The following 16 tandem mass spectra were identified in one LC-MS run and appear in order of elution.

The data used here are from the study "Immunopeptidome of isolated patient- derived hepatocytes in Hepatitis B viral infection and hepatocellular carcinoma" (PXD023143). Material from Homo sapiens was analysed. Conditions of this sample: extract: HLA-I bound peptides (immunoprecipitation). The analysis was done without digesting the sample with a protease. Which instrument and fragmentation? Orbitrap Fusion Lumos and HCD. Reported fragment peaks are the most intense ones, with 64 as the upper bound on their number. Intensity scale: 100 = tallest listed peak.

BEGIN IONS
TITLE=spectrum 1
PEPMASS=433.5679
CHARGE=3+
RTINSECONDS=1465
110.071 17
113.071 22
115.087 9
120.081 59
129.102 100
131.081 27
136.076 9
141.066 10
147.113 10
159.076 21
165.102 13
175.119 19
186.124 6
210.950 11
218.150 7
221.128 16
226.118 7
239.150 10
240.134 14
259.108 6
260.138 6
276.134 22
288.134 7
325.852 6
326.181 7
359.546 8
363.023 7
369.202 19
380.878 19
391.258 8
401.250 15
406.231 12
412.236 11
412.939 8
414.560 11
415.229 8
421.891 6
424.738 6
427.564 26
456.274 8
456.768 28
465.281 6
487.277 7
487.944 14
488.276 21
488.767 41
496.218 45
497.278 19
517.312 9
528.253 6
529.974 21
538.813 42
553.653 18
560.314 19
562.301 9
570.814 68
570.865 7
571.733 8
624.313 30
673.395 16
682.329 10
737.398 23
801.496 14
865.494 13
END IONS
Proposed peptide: GTFQKLKSM(ox)SR
Estimated probability: 99%
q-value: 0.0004
Stretches of unproven order: S8-S10
Fragment matches: F immonium at 120.081, a2 at 131.081, b2-H2O at 141.066, b2 at 159.076, y1 at 175.119, FQ internal at 276.134, b3-H2O at 288.134, y6++ at 369.202, y9+++ at 380.878, precursor-CH4SO+++ at 412.236, y10+++ at 414.560, y7-NH3++ at 424.738, precursor-H2O+++ at 427.564, y8-CH4SO++ at 465.281, y8-H2O++ at 488.276, y8-NH3++ at 488.767, y4 at 496.218, y8++ at 497.278, FQKL internal at 517.312, y9-CH4SO++ at 538.813, y5-CH4SO at 560.314, b5 at 562.301, y9++ at 570.814, y5 at 624.313, y6-CH4SO at 673.395, y6 at 737.398, y7-CH4SO at 801.496, y7 at 865.494

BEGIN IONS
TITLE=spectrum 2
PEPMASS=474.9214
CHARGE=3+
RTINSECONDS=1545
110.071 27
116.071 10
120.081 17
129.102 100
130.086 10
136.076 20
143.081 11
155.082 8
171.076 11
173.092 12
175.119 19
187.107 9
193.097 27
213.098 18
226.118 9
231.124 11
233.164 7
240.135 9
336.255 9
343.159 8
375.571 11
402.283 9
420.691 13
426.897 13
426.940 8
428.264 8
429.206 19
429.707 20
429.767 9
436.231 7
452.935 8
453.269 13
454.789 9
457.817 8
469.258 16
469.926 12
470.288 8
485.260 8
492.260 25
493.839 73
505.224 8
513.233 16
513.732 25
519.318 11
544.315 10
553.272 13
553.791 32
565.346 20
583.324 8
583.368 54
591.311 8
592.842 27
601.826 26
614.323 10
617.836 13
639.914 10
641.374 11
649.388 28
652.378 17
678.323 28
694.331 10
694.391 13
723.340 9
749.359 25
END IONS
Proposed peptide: STKHFQEYVKR
Estimated probability: 99%
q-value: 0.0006
Stretches of unproven order: S1-T2, F5-Q6, V9-K10
Fragment matches: H immonium at 110.071, F immonium at 120.081, Y immonium at 136.076, b2-H2O at 171.076, y1 at 175.119, y3 at 402.283, b7++ at 429.707, b4-H2O at 436.231, y7++ at 485.260, y8++ at 553.791, y4 at 565.346, y9++ at 617.836, y5 at 694.391

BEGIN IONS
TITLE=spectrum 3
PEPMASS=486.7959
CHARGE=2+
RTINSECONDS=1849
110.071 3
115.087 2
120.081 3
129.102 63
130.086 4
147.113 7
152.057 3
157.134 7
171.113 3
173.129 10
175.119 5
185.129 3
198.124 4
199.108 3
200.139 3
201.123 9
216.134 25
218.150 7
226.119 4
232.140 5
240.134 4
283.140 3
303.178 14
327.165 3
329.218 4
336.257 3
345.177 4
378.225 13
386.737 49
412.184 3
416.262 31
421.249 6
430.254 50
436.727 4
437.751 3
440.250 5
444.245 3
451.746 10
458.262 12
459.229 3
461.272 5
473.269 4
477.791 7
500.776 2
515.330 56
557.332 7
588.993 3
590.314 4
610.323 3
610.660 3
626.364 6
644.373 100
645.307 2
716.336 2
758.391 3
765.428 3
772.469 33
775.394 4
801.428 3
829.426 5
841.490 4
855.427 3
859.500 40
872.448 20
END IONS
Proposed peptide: ISKEVLAGR
Estimated probability: 99%
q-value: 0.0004
Stretches of unproven order: none
Fragment matches: LA-CO internal at 157.134, a2 at 173.129, y1 at 175.119, LA internal at 185.129, SK-H2O internal at 198.124, b2 at 201.123, SK internal at 216.134, y2 at 232.140, y3 at 303.178, SKE-H2O internal at 327.165, b3 at 329.218, SKE internal at 345.177, y7-NH3++ at 378.225, y7++ at 386.737, y4 at 416.262, y8-H2O++ at 421.249, y8++ at 430.254, b4-H2O at 440.250, SKEV internal at 444.245, b4 at 458.262, precursor-H2O++ at 477.791, y5 at 515.330, b5 at 557.332, y6-H2O at 626.364, y6 at 644.373, y7 at 772.469, y8-H2O at 841.490, y8 at 859.500

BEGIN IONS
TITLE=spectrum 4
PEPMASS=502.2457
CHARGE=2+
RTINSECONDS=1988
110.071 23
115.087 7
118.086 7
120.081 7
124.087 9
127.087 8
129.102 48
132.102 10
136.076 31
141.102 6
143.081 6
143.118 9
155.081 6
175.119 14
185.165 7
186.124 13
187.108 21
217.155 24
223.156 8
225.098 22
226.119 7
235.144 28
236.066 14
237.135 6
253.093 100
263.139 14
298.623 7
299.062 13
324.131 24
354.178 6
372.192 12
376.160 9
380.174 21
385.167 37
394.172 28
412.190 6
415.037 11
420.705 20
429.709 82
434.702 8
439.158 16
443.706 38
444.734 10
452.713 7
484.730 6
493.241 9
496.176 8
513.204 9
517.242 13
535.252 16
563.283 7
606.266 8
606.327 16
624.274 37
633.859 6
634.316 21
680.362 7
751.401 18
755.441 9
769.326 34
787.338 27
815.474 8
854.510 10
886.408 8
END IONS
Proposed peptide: DHADGKYVV
Estimated probability: 99%
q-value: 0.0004
Stretches of unproven order: none
Fragment matches: H immonium at 110.071, y1 at 118.086, Y immonium at 136.076, GK internal at 186.124, y2 at 217.155, a2 at 225.098, YV-CO internal at 235.144, b2 at 253.093, YV internal at 263.139, b3 at 324.131, b7-H2O++ at 385.167, b7++ at 394.172, b8-H2O++ at 434.702, b4 at 439.158, b8++ at 443.706, y8++ at 444.734, precursor-H2O++ at 493.241, b5 at 496.176, b6-H2O at 606.266, b6 at 624.274, y6 at 680.362, y7 at 751.401, b7-H2O at 769.326, b7 at 787.338, b8 at 886.408

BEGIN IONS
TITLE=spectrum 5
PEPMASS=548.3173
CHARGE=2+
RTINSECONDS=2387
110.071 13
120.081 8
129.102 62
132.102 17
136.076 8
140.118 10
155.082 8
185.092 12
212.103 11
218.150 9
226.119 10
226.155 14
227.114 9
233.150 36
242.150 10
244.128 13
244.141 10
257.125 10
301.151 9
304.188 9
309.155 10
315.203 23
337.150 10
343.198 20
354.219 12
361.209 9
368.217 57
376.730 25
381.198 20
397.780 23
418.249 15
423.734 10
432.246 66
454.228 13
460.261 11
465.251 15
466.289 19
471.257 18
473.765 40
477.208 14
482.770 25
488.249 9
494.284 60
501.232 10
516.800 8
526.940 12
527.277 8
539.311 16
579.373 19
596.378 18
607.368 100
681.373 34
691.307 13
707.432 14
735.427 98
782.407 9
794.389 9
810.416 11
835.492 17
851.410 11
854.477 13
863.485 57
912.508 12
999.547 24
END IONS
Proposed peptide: SRHILQQTL
Estimated probability: 99%
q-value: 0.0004
Stretches of unproven order: S1-R2
Fragment matches: H immonium at 110.071, y1 at 132.102, b2-NH3 at 227.114, y2 at 233.150, LQ internal at 242.150, b2 at 244.141, QQ internal at 257.125, b5++ at 304.188, y3-H2O at 343.198, y3 at 361.209, b6++ at 368.217, b3 at 381.198, b7-NH3++ at 423.734, b7++ at 432.246, a4 at 466.289, y4-H2O at 471.257, b8-H2O++ at 473.765, b8++ at 482.770, b4 at 494.284, precursor-H2O++ at 539.311, a5 at 579.373, b5 at 607.368, a6 at 707.432, b6 at 735.427, a7 at 835.492, b7 at 863.485

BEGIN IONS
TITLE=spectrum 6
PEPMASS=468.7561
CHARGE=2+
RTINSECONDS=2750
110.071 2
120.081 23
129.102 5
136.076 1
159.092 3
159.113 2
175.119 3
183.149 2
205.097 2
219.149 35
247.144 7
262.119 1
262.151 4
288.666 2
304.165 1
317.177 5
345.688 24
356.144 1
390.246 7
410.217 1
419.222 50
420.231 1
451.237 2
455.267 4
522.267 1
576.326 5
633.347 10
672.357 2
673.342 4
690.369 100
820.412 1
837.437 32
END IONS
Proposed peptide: VFGGWKSR
Estimated probability: 99%
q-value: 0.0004
Stretches of unproven order: none
Fragment matches: F immonium at 120.081, W immonium at 159.092, y1 at 175.119, FG internal at 205.097, a2 at 219.149, b2 at 247.144, FGG internal at 262.119, y2 at 262.151, y4++ at 288.666, b3 at 304.165, y5++ at 317.177, y6++ at 345.688, y3 at 390.246, y7-H2O++ at 410.217, y7++ at 419.222, y4 at 576.326, y5 at 633.347, y6-H2O at 672.357, y6-NH3 at 673.342, y6 at 690.369, y7-NH3 at 820.412, y7 at 837.437

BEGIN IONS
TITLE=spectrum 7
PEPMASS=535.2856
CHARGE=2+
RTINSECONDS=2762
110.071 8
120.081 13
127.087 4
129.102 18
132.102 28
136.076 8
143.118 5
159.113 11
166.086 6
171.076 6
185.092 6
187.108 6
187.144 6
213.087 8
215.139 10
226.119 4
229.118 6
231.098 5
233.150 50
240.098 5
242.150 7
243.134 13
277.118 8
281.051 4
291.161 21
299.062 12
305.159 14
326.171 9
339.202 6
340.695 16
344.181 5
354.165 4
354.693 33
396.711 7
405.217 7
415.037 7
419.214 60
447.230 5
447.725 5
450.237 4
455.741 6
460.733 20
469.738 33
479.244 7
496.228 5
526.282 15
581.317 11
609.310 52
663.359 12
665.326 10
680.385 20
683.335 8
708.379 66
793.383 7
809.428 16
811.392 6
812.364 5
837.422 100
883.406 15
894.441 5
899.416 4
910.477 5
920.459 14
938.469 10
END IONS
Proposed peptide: HRDSIVETL
Estimated probability: 99%
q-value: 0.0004
Stretches of unproven order: H1-S4
Fragment matches: H immonium at 110.071, y1 at 132.102, ET-H2O internal at 213.087, y2-H2O at 215.139, VE internal at 229.118, ET internal at 231.098, y2 at 233.150, b5++ at 305.159, y3-H2O at 344.181, b6++ at 354.693, b7++ at 419.214, b8-H2O++ at 460.733, b8++ at 469.738, b4 at 496.228, precursor-H2O++ at 526.282, a5 at 581.317, b5 at 609.310, a6 at 680.385, b6 at 708.379, a7 at 809.428, b7 at 837.422, a8 at 910.477, b8-H2O at 920.459, b8 at 938.469

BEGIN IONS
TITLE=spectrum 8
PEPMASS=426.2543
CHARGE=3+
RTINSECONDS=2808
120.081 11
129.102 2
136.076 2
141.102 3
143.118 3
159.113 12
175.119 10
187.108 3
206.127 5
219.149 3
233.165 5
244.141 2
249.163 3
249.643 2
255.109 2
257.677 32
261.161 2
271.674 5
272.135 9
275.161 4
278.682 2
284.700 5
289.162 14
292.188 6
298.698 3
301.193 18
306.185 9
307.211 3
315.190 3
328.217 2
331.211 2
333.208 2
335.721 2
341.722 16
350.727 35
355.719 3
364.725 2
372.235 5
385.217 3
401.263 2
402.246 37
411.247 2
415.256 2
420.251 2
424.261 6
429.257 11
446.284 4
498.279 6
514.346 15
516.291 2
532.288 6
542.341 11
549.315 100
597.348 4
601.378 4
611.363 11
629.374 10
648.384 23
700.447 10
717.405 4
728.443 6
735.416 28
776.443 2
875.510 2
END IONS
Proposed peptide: RSKGLSVFLNR
Estimated probability: 99%
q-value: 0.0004
Stretches of unproven order: R1-S2
Fragment matches: F immonium at 120.081, SV-CO internal at 159.113, y1 at 175.119, SV internal at 187.108, b4-H2O++ at 206.127, FL-CO internal at 233.165, b2 at 244.141, FL internal at 261.161, b5++ at 271.674, y2-NH3 at 272.135, y4++ at 275.161, y2 at 289.162, b6-H2O++ at 306.185, b6++ at 315.190, b7-H2O++ at 355.719, b7++ at 364.725, b3 at 372.235, y3-NH3 at 385.217, a4 at 401.263, y3 at 402.246, b4-H2O at 411.247, precursor-H2O+++ at 420.251, b4 at 429.257, a5 at 514.346, y4-NH3 at 532.288, b5 at 542.341, y4 at 549.315, a6 at 601.378, b6-H2O at 611.363, b6 at 629.374, y5 at 648.384, a7 at 700.447, y6-H2O at 717.405, b7 at 728.443, y6 at 735.416, b8 at 875.510

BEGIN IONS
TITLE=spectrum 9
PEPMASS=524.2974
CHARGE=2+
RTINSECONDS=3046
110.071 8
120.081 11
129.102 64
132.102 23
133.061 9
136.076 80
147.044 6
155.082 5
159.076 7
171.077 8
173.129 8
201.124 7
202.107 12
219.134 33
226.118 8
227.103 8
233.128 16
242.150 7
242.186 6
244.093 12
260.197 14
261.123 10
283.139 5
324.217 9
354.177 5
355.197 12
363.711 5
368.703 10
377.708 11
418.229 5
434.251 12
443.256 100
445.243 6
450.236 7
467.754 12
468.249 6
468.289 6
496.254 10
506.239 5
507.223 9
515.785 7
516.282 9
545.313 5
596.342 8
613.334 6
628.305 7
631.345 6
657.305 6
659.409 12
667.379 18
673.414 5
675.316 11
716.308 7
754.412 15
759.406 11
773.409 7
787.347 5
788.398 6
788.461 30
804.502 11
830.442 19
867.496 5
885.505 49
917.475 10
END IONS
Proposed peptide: DQCKTVLKL
Estimated probability: 90%
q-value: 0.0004
Stretches of unproven order: D1-Q2, C3-V6
Fragment matches: y1 at 132.102, y2-H2O at 242.186, b2 at 244.093, y2 at 260.197, b8-NH3++ at 450.236, precursor-NH3++ at 515.785, precursor-NH3++ isotope at 516.282, b6-H2O at 657.305, b6 at 675.316, b7 at 788.398, y7 at 804.502
Probable co-eluting peptide: YPEKIQASL (2+, m/z 524.79): y2 at 219.134, b2 at 261.123, y4 at 418.229, b5 at 631.345, y6 at 659.409, b6 at 759.406, b7 at 830.442, y8 at 885.505, b8 at 917.475

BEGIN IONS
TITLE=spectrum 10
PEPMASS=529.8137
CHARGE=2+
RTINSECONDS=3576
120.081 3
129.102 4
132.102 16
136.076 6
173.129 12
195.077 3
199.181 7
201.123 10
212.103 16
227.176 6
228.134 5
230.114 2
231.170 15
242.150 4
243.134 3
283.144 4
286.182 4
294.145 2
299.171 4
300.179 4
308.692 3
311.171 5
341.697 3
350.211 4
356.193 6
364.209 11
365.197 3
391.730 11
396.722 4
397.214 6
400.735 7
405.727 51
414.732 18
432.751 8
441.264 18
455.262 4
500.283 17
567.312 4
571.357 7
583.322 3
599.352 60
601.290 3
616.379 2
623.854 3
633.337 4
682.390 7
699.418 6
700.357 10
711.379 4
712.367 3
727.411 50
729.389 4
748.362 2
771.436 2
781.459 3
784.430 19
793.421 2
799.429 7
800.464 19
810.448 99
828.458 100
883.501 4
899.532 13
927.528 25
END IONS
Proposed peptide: TRELVQTVL
Estimated probability: 99%
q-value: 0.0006
Stretches of unproven order: T1-L4
Fragment matches: y1 at 132.102, TV-CO internal at 173.129, TV internal at 201.123, QT-H2O internal at 212.103, VQ internal at 228.134, QT internal at 230.114, y2 at 231.170, EL internal at 243.134, b5++ at 300.179, b6++ at 364.209, b7-H2O++ at 405.727, b7++ at 414.732, b8-H2O++ at 455.262, b4 at 500.283, a5 at 571.357, b5 at 599.352, a6 at 699.418, b6 at 727.411, a7 at 800.464, b7-H2O at 810.448, b7 at 828.458, a8 at 899.532, b8 at 927.528

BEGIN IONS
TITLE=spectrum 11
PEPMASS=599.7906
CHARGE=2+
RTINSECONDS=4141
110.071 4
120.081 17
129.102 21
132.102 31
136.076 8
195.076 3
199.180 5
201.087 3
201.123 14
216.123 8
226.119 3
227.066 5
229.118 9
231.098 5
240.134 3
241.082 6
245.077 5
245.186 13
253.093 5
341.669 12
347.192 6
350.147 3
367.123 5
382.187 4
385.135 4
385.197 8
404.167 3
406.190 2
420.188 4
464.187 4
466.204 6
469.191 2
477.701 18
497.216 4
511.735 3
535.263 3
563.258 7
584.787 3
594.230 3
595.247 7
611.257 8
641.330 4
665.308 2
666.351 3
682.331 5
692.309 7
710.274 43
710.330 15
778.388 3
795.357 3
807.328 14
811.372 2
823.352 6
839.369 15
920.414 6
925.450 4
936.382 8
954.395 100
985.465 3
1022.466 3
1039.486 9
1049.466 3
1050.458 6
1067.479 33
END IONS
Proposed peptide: FPHDNVEDLI
Estimated probability: 99%
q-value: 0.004
Stretches of unproven order: F1-H3
Fragment matches: H immonium at 110.071, F immonium at 120.081, y1 at 132.102, VE-CO internal at 201.123, ED-H2O internal at 227.066, VE internal at 229.118, ED internal at 245.077, y2 at 245.186, HD internal at 253.093, PHD internal at 350.147, b3 at 382.187, b7++ at 420.188, PHDN internal at 464.187, HDNV internal at 466.204, b8-NH3++ at 469.191, b8++ at 477.701, b4 at 497.216, PHDNV internal at 563.258, b5-NH3 at 594.230, b5 at 611.257, a6 at 682.331, b6-H2O at 692.309, b6 at 710.330, a7 at 811.372, b7 at 839.369, b8-H2O at 936.382, b8 at 954.395, a9 at 1039.486, b9-H2O at 1049.466, b9-NH3 at 1050.458, b9 at 1067.479

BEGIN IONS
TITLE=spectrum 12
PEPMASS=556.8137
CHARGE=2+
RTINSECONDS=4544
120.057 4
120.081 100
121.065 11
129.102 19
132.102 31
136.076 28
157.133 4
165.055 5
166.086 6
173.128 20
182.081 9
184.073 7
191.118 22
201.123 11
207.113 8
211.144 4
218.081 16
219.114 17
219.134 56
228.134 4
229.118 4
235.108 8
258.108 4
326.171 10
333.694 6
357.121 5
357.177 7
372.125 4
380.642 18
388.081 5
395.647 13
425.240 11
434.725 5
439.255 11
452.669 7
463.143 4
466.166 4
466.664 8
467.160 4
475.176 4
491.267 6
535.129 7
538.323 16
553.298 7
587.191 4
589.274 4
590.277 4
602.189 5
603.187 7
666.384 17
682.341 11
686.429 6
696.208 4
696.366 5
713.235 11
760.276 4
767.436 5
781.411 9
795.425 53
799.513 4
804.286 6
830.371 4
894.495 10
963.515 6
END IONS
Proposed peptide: LPVEVQEVSL
Estimated probability: 99%
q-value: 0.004
Stretches of unproven order: L1-P2, V3-E4
Fragment matches: y1 at 132.102, y2-H2O at 201.123, b2 at 211.144, y2 at 219.134, PVE internal at 326.171, EVQ internal at 357.177, PVEV internal at 425.240, b4 at 439.255, b5 at 538.323, PVEVQ internal at 553.298, b6 at 666.384, PVEVQE internal at 682.341, a7 at 767.436, b7 at 795.425, b8 at 894.495, b9-H2O at 963.515

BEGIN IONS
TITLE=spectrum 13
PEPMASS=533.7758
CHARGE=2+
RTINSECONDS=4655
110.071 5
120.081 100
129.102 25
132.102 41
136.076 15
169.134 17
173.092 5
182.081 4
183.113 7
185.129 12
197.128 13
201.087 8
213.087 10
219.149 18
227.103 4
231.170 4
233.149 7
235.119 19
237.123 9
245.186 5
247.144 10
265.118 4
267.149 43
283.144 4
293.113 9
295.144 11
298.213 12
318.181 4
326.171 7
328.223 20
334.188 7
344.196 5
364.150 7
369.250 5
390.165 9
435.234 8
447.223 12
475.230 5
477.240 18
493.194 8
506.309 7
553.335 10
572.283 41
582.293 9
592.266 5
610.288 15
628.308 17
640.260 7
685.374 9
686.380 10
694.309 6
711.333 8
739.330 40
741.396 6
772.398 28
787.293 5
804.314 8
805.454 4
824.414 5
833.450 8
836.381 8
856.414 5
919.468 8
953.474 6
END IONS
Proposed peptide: FVAEYEPVL
Estimated probability: 99%
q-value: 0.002
Stretches of unproven order: none
Fragment matches: F immonium at 120.081, y1 at 132.102, Y immonium at 136.076, a2 at 219.149, y2 at 231.170, b2 at 247.144, b3 at 318.181, EPV internal at 326.171, y3 at 328.223, AEY internal at 364.150, YEP internal at 390.165, b4 at 447.223, AEYE internal at 493.194, a5 at 582.293, b5 at 610.288, a6 at 711.333, b6 at 739.330, b7 at 836.381, y8 at 919.468

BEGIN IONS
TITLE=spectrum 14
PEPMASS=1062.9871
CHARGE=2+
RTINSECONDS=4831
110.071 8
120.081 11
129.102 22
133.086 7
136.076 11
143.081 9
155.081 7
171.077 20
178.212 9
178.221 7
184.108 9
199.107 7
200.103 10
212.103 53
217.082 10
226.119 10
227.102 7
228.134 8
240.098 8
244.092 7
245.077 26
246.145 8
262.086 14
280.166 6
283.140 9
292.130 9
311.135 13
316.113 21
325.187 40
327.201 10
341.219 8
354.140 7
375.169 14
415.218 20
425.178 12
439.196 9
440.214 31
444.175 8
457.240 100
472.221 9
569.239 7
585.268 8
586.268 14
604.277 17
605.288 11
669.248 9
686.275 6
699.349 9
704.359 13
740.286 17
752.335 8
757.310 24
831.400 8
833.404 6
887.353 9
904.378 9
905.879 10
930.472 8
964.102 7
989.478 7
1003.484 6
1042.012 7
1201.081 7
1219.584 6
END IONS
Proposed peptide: DEAQQNAFYQVLNM(ox)PNLN
Estimated probability: 99%
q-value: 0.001
Stretches of unproven order: D1-E2, Q5-N6, Y9-Q10, L12-N13, P15-N16, L17-N18
Fragment matches: F immonium at 120.081, Y immonium at 136.076, a2 at 217.082, y2-H2O at 228.134, b2 at 245.077, y2 at 246.145, b3 at 316.113, PNL internal at 325.187, VLN internal at 327.201, QVL internal at 341.219, LNM(ox) internal at 375.169, FYQ internal at 439.196, y4-NH3 at 440.214, b4 at 444.175, y4 at 457.240, LNM(ox)P internal at 472.221, y5 at 604.277, b6-NH3 at 669.248, b6 at 686.275, b7-NH3 at 740.286, b7 at 757.310, y7 at 831.400, b8-NH3 at 887.353, b8 at 904.378, y8 at 930.472

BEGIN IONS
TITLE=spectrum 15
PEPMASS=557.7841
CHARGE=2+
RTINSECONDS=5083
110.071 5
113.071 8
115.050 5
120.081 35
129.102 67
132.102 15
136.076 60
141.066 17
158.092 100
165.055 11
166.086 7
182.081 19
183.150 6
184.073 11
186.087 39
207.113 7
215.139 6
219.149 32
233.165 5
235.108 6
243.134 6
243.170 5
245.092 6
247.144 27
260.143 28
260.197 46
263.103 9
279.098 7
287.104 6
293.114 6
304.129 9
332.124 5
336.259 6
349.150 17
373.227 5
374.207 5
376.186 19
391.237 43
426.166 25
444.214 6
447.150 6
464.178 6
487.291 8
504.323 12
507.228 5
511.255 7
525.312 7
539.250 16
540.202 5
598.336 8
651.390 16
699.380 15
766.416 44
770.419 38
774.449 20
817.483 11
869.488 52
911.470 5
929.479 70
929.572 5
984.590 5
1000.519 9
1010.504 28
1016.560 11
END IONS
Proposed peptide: NAYDFIMKL
Estimated probability: 99%
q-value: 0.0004
Stretches of unproven order: none
Fragment matches: F immonium at 120.081, y1 at 132.102, Y immonium at 136.076, a2 at 158.092, b2 at 186.087, AY-CO internal at 207.113, AY internal at 235.108, y2-NH3 at 243.170, MK internal at 260.143, y2 at 260.197, DF internal at 263.103, YD internal at 279.098, b3-NH3 at 332.124, b3 at 349.150, y3-H2O at 373.227, y3-NH3 at 374.207, DFI internal at 376.186, y3 at 391.237, YDF internal at 426.166, b4-NH3 at 447.150, b4 at 464.178, y4-NH3 at 487.291, y4 at 504.323, DFIM internal at 507.228, YDFI internal at 539.250, y5 at 651.390, y6 at 766.416, y7-H2O at 911.470, y7 at 929.479, y8 at 1000.519
Probable co-eluting peptide: VFVATFLRY (2+, m/z 558.32): y1 at 182.081, b2 at 247.144, y4 at 598.336, y5 at 699.380, y6 at 770.419, y7 at 869.488, y8 at 1016.560

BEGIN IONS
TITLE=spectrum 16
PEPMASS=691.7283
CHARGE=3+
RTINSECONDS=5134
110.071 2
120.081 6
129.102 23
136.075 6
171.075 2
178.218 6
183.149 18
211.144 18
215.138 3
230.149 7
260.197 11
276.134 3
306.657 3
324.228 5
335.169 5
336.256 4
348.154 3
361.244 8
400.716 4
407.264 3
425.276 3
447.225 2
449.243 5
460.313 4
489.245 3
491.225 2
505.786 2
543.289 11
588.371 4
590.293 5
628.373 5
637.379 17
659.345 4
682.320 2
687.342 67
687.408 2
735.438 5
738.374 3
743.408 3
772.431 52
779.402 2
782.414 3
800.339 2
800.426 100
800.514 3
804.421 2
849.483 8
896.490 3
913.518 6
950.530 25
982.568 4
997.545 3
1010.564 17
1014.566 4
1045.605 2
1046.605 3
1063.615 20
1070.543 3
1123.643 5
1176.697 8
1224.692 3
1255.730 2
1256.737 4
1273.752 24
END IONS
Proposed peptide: RTAVDSGIPLLTNFQVTKL
Estimated probability: 99%
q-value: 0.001
Stretches of unproven order: R1-D5, S6-G7, K18-L19
Fragment matches: F immonium at 120.081, IP-CO internal at 183.149, IP internal at 211.144, LT internal at 215.138, TK internal at 230.149, y2 at 260.197, FQ internal at 276.134, b6-H2O++ at 306.657, IPL internal at 324.228, b7-H2O++ at 335.169, y3 at 361.244, b8++ at 400.716, PLLT internal at 425.276, b9++ at 449.243, y4 at 460.313, NFQV internal at 489.245, TNFQ internal at 491.225, b10++ at 505.786, b5 at 543.289, y5 at 588.371, y11-H2O++ at 628.373, y11++ at 637.379, a7 at 659.345, b7 at 687.342, y6 at 735.438, b14++ at 743.408, a8 at 772.431, b8-H2O at 782.414, b8 at 800.426, y7 at 849.483, y8 at 950.530, a10 at 982.568, b10 at 1010.564, y9-H2O at 1045.605, y9-H2O isotope at 1046.605, y9 at 1063.615, b11 at 1123.643, y10 at 1176.697, b12 at 1224.692, y11-H2O at 1255.730, y11 at 1273.752